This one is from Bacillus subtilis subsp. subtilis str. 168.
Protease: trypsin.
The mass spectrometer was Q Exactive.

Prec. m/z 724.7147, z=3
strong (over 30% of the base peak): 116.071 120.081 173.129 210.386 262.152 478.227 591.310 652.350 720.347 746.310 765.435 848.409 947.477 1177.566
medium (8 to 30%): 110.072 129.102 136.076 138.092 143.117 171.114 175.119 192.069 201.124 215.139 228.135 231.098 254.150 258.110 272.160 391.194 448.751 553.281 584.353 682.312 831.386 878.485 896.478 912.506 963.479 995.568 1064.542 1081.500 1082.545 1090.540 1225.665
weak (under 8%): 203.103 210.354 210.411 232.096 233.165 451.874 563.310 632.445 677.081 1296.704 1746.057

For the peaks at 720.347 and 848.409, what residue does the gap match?
Spacing 128.062 -> glutamine (Q), residue mass 128.059.

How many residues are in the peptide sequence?
19 amino acid residues.

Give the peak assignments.
- y1 +R, 175.119
- y2 +S, 262.152
- y3 +E, 391.194
- y4 +S, 478.227
- y5 +L, 591.310
- y6 +E, 720.347
- y7 +Q, 848.409
- y8 +V, 947.477
- y9 +E[Methyl], 1090.540
- y10 +S, 1177.566
- b2 +SL, 201.124
- b5 +LRN, 584.353
- b8++ +PNT, 448.751
- b9 +V, 995.568
- b11 +SE[Methyl], 1225.665
- y7-NH3, 831.386
- b8-H2O, 878.485
- a2, 173.129
- internal SE[Methyl]-CO, 203.103
- internal VQ, 228.135
- internal SE[Methyl], 231.098
- internal QE, 258.110

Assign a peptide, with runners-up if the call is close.
SLLRNPNTVSE[Methyl]VQELSESR
Est. probability: 90%

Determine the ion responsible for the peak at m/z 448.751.
For m/z 448.751, the assignment is b8++: the first 8 residues (SLLRNPNT), charge 2+.